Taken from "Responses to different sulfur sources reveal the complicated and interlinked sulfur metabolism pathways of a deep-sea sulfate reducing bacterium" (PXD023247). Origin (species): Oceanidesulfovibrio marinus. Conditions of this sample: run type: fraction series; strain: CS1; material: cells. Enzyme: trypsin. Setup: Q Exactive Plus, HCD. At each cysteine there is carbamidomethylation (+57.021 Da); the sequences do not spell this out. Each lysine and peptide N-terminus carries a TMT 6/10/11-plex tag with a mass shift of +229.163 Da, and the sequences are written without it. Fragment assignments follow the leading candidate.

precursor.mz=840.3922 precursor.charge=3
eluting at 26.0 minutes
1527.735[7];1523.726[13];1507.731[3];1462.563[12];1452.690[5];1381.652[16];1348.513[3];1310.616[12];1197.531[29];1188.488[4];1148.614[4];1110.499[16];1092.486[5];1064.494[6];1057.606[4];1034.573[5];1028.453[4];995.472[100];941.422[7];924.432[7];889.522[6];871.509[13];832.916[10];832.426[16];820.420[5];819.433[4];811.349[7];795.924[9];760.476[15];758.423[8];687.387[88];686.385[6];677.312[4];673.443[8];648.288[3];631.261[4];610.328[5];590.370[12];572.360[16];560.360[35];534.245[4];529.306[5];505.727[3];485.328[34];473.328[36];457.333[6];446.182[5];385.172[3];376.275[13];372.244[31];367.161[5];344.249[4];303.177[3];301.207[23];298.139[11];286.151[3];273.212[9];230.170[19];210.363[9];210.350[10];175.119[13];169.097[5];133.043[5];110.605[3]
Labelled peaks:
y1 +K	376.275
y2 +P	473.328
y3 +S	560.360
y4 +I	673.443
y5 +S	760.476
y6 +E	889.522
y8 +PA	1057.606
y8(2+)	529.306
b4	677.312
b6 +YT	941.422
b7 +S	1028.453
b8 +C	1188.488
b9 +C	1348.513
b11 +GG	1462.563
y6-H2O	871.509
internal PAE	298.139
internal PAES	385.172
imm(C(cam))	133.043
tag ion	230.170
Likeliest peptide: ECGTYTSCCGGPAESISPK [99%]
PTMs: only the fixed ones
Chemical formula: C98[13C]8H169N25[15N]2O37S3
Monoisotopic mass: 2518.1544 Da
Precursor error: +0.2 ppm
Bond coverage: 12 of 18
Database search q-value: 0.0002
Residues whose order the peaks leave open: E1-T4, Y5-T6, P12-A13